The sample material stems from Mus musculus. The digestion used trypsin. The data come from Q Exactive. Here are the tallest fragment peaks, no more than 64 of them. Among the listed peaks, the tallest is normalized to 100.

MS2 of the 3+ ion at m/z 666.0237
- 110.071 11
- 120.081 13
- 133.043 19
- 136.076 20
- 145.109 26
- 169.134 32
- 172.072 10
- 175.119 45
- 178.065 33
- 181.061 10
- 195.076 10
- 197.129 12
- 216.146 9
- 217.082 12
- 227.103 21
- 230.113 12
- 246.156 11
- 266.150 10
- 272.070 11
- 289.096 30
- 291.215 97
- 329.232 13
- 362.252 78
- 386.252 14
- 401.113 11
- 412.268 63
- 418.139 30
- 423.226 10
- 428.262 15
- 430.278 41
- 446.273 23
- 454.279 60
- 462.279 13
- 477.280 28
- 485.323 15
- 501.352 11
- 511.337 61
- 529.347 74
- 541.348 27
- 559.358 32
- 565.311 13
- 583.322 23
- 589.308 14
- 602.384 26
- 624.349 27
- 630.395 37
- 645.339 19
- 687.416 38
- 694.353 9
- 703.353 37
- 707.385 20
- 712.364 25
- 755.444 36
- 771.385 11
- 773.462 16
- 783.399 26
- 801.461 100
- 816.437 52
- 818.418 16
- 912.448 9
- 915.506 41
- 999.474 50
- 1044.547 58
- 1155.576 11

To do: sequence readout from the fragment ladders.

The precursor sits at m/z 666.0237 with charge 3+, so the neutral mass is 1995.049 Da.

y-ion series, C-terminus onward, starting at 19.018 (water plus a proton):
y1 291.215: +272.197 = K(+144.10)
y2 454.279: +163.064 = Y
y3 583.322: +129.043 = E
y4 712.364: +129.042 = E
y5 783.399: +71.035 = A
y6 912.448: +129.049 = E
y7 999.474: +87.026 = S
Step from the last y ion to MH+: 996.58 = a gap (residues unknown)

From the N-terminus, the b series, with one proton (1.007) as its origin:
b1 246.156: +245.149 = T with the terminal +144.10
b3 446.273: +200.117 = a gap consistent with L/I + S, or T + V
b4 559.358: +113.085 = L/I
b5 630.395: +71.037 = A
b6 687.416: +57.021 = G
b7 801.461: +114.045 = N

The complement of y 999.474 lies 196.13 from b 801.461: a gap consistent with P + V

What the steps support is [iTRAQ4plex]-T<200.117>LAGN<196.13>SEAEEYK[iTRAQ4plex]; they leave the rest open. Each L may be isoleucine.

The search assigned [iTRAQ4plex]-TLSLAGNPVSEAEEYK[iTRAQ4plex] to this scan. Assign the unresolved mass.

LS weighs 200.116, for the gap of 200.117.
PV weighs 196.121, for the gap of 196.13.
Its calculated mass is 1995.040 Da, and the precursor gives 1995.049.

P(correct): 99%
Fragment assignments: 291.215: y1+, 454.279: y2+, 583.322: y3+, 712.364: y4+, 783.399: y5+, 912.448: y6+, 999.474: y7+, 246.156: b1+, 446.273: b3+, 559.358: b4+, 630.395: b5+, 687.416: b6+, 801.461: b7+, 565.311: y3-H2O+, 694.353: y4-H2O+, 428.262: b3-H2O+, 541.348: b4-H2O+, 773.462: a7+, 136.076: imm. Y, 145.109: whole tag